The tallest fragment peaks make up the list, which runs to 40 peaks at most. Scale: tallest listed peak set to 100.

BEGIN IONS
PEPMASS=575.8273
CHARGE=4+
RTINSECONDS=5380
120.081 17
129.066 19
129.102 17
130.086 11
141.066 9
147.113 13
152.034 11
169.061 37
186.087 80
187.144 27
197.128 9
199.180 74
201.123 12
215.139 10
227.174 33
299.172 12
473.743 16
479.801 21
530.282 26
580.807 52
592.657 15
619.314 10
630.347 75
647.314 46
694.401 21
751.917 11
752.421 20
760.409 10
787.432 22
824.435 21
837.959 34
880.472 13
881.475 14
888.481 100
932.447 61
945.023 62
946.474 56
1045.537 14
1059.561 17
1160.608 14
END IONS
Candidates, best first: {"GQIIITTADKWDILSRRWK": "99%"}
PTMs: none
Molecular formula: C105H170N30O28
Mass error: +0.0 ppm
Intensity explained: 54%
Bonds covered: 10 of 18
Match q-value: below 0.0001
Taxon: Trichoplusia ni
Observed mass: 2299.280 Da
Order not fixed by the main ion series: G1-Q2, K10-D12, I13-W18
Annotation: 129.102 (y1-H2O), 130.086 (y1-NH3), 147.113 (y1), 169.061 (b2-NH3), 186.087 (b2), 187.144 (int. IT-CO), 197.128 (int. IT-H2O), 199.180 (int. II-CO), 201.123 (int. LS), 215.139 (int. IT), 227.174 (int. II), 299.172 (b3), 479.801 (y7^2), 592.657 (y14^3), 694.401 (y10^2), 751.917 (y11^2), 787.432 (y12^2), 837.959 (y13^2), 888.481 (y14^2), 945.023 (y15^2)

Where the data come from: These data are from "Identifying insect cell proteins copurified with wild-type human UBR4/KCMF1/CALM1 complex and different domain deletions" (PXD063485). Source organism: Trichoplusia ni. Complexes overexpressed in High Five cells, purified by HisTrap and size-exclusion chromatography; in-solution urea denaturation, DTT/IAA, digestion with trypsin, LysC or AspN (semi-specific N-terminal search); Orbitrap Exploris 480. Recorded for this sample: strain: High Five cells; material: purified recombinant human UBR4/KCMF1/CALM1 complex with copurified insect proteins; extract: HisTrap affinity and size-exclusion purification. Proteins were proteolysed with trypsin. Mass spectrometer Orbitrap Exploris 480, fragmentation HCD.